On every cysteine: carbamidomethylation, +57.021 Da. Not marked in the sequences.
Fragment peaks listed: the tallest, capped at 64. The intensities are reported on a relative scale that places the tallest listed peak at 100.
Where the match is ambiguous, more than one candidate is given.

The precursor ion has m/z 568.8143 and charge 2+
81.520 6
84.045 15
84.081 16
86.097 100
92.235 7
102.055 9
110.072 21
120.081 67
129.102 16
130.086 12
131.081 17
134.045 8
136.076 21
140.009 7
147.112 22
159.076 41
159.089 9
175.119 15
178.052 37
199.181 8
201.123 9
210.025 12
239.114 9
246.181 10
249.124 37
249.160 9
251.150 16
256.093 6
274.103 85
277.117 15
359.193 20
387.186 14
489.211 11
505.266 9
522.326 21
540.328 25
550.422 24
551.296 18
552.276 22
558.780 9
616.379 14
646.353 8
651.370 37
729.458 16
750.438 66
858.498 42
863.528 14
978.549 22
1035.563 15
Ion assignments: 147.112 is y1, 246.181 is y2, 522.326 is y4, 651.370 is y5, 750.438 is y6, 863.528 is y7, 978.549 is y8, 1035.563 is y9, 159.076 is b2, 274.103 is b3, 387.186 is b4, 129.102 is y1-H2O, 130.086 is y1-NH3, 256.093 is b3-H2O, 131.081 is a2, 359.193 is a4, 505.266 is IVEY internal, 84.045 is imm(E-H2O), 84.081 is imm(K-NH3), 86.097 is imm(L/I), 102.055 is imm(E), 136.076 is imm(Y)
Peptide: TGDIVEYLVK
Confidence in the match: secure
Formula: C52H85N11O17; Calculated monoisotopic mass: 1135.6125 Da; Explained intensity: 55%; Backbone bonds with an ion: 8 of 9; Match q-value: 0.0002; Precursor neutral mass: 1135.614 Da; Stretches of unproven order: Y7-L8

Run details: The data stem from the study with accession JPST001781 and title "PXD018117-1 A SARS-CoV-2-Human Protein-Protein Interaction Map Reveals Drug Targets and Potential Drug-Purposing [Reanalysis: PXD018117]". Affinity-purification mass spectrometry was used to map physical interactions between 26 SARS-CoV-2 proteins, used as baits, and human host proteins in cultured human cells, to find druggable host factors. Cleaved with trypsin. Instrument of acquisition: Q Exactive Plus.